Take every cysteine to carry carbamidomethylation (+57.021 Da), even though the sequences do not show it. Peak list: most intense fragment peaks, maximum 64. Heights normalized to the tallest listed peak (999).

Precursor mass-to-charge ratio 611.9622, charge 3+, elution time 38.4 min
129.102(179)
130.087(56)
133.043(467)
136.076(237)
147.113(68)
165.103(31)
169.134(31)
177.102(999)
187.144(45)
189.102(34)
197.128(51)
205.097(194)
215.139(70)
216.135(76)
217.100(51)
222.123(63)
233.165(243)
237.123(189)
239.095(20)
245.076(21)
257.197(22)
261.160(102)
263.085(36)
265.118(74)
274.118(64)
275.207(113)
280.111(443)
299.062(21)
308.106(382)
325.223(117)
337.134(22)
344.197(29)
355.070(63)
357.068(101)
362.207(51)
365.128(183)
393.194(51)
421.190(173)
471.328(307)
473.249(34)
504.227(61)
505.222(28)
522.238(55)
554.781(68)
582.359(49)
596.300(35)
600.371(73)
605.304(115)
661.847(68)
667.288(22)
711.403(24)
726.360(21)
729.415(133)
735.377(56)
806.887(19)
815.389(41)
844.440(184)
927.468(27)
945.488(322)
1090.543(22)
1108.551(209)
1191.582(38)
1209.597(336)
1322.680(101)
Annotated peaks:
| m/z | ion |
|---|---|
| 147.113 | y1+ +K |
| 275.207 | y2+ +K |
| 471.328 | y4+ +PV |
| 600.371 | y5+ +E |
| 729.415 | y6+ +E |
| 844.440 | y7+ +D |
| 945.488 | y8+ +T |
| 473.249 | y8++ |
| 1108.551 | y9+ +Y |
| 554.781 | y9++ |
| 1209.597 | y10+ +T |
| 605.304 | y10++ |
| 1322.680 | y11+ +I |
| 661.847 | y11++ |
| 735.377 | y12++ +F |
| 815.389 | y13++ +C |
| 205.097 | b2+ +GF |
| 365.128 | b3+ +C |
| 129.102 | y1-H2O+ |
| 130.087 | y1-NH3+ |
| 257.197 | y2-H2O+ |
| 582.359 | y5-H2O+ |
| 711.403 | y6-H2O+ |
| 1090.543 | y9-H2O+ |
| 1191.582 | y10-H2O+ |
| 596.300 | y10-H2O++ |
| 806.887 | y13-NH3++ |
| 177.102 | a2+ |
| 337.134 | a3+ |
| 169.134 | internal PV-CO |
| 187.144 | internal IT-CO |
| 197.128 | internal PV |
| 215.139 | internal IT |
| 233.165 | internal FI-CO |
| 237.123 | internal TY-CO |
| 245.076 | internal DE |
| 261.160 | internal FI |
| 265.118 | internal TY |
| 280.111 | internal FC-CO |
| 308.106 | internal FC |
| 325.223 | internal PVK |
| 344.197 | internal FIT-H2O |
| 362.207 | internal FIT |
| 421.190 | internal CFI |
| 522.238 | internal CFIT |
| 133.043 | imm. C(cam) |
| 136.076 | imm. Y |
Peptide: GFCFITYTDEEPVKK
Confidence: 0.99
Next best: none
Modified residues: only the fixed ones
Chemical formula: C84H124N18O26S
Mass error: -0.4 ppm
Matched intensity: 90%
Bond coverage: 12 of 14
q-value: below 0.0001
Protein match: Heterogeneous nuclear ribonucleoprotein D-like (HNRNPDL, O14979)
Protein positions: 275-289
Species: Homo sapiens

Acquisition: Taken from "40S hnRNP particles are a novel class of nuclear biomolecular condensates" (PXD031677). Organism: Homo sapiens. The digestion used trypsin.